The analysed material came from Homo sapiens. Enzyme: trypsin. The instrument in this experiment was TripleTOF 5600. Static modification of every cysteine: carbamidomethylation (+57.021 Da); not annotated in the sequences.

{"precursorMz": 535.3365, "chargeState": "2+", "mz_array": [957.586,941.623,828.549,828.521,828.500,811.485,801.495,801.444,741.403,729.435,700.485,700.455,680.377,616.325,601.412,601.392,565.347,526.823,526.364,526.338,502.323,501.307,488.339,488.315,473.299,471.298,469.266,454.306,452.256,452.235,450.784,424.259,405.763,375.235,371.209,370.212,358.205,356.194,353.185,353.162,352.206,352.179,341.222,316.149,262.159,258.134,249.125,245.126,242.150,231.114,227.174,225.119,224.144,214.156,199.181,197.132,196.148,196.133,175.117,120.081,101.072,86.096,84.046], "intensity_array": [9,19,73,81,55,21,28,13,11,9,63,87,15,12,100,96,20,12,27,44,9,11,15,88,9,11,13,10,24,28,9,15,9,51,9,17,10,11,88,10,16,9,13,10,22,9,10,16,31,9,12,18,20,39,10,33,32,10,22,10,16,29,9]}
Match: QLQVLILSR, very high, 99%
Formula: C48H88N14O13
Explained intensity: 51%
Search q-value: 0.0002
Source protein: Leucine-rich repeat-containing protein 15 (LRRC15, Q8TF66)
Species: Homo sapiens
Neutral mass: 1068.658 Da
Order not fixed by the main ion series: L7-S8
Peak identities:
immonium Q-NH3: 84.046
immonium L/I: 86.096
a1: 101.072
y1: 175.117
int. LI-CO: 199.181
a2: 214.156
b2-NH3: 225.119
int. LI: 227.174
b2: 242.150
y2-NH3: 245.126
int. LQV: 341.222
b3-NH3: 353.185
y3-NH3: 358.205
b3: 370.212
y3: 375.235
y7-H2O^2: 405.763
b4-NH3: 452.256
int. LQVL: 454.306
y4-NH3: 471.298
y4: 488.315
p-H2O^2: 526.338
p-NH3^2: 526.823
y5: 601.412
y6: 700.485
y7: 828.521
y8: 941.623